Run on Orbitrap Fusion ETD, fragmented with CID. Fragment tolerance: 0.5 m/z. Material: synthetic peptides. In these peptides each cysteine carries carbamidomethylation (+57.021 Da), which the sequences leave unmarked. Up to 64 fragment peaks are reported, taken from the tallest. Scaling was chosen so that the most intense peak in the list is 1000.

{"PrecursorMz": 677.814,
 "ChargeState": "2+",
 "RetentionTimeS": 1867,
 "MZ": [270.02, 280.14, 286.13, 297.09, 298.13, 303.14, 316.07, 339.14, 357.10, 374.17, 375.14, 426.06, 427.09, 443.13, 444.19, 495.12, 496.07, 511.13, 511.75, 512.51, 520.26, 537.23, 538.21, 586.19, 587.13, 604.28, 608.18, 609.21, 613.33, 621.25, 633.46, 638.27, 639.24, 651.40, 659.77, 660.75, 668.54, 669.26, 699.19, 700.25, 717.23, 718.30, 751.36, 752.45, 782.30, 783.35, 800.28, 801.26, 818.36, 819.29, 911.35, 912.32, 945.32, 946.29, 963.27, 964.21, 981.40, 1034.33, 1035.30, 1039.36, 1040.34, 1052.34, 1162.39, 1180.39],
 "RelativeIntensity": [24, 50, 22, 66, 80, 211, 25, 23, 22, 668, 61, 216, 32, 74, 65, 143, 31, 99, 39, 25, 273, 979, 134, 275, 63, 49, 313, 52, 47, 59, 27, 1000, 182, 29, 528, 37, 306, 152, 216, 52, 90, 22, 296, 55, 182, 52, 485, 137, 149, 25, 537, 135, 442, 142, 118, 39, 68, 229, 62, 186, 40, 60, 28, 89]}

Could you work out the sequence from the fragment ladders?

Precursor at m/z 677.814 and 2+, hence neutral mass 1353.613 Da.

y series from the C-terminal end, starting value H2O + H+ (19.018):
y2 303.14: +284.12 = a mass that would fit F + H, or H + M(+15.99), or K/Q + R
y3 374.17: +71.03 = A
y4 537.23: +163.06 = Y
y5 638.27: +101.04 = T
y6 751.36: +113.09 = L/I
y7 911.35: +159.99 = C(+57.02)
y8 1039.36: +128.01 = K/Q
From the final y ion to the full peptide (MH+): 315.26 = a mass that would fit E + W

We read the b series from the N-terminus, starting from a proton (1.007):
b2 316.07: +315.06 = a mass that would fit E + W
b3 444.19: +128.12 = K/Q
b5 717.23: +273.04 = a mass that would fit C(+57.02) + L/I, or S + W
b6 818.36: +101.13 = T
b7 981.40: +163.04 = Y
b8 1052.34: +70.94 = A
b9 1180.39: +128.05 = K/Q
Between the last b ion and the whole peptide (MH+ - H2O): 156.22 = R

Result: [gap 315.06](K/Q)CLTYA(K/Q)R, incomplete where a mass is shown. I and L are not distinguished.

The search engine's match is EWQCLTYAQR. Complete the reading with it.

315.06: EW, 315.122 by calculation
Calculated mass 1353.614 Da; observed 1353.613 Da.

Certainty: high, 99%
Fragment annotation: y2-NH3 at 286.13 | b2-H2O at 298.13 | y2 at 303.14 | b2 at 316.07 | y3-NH3 at 357.10 | y3 at 374.17 | y3 iso1 at 375.14 | b3-H2O at 426.06 | b3 at 444.19 | y8²⁺ or y4-NH3 at 520.26 | y4 at 537.23 | y4 iso1 at 538.21 | b4-H2O at 586.19 | y9²⁺ at 613.33 | y5-NH3 at 621.25 | y5 at 638.27 | y5 iso1 at 639.24 | precursor-H2O²⁺ at 668.54 | b5-H2O at 699.19 | b5 at 717.23 | b5 iso1 at 718.30 | y6 at 751.36 | y6 iso1 at 752.45 | b6-H2O at 800.28 | b6 at 818.36 | b6 iso1 at 819.29 | y7 at 911.35 | y7 iso1 at 912.32 | b7-H2O at 963.27 | b7-H2O iso1 at 964.21 | b7 at 981.40 | b8-H2O at 1034.33 | y8 at 1039.36 | y8 iso1 at 1040.34 | b8 at 1052.34 | b9-H2O at 1162.39 | b9 at 1180.39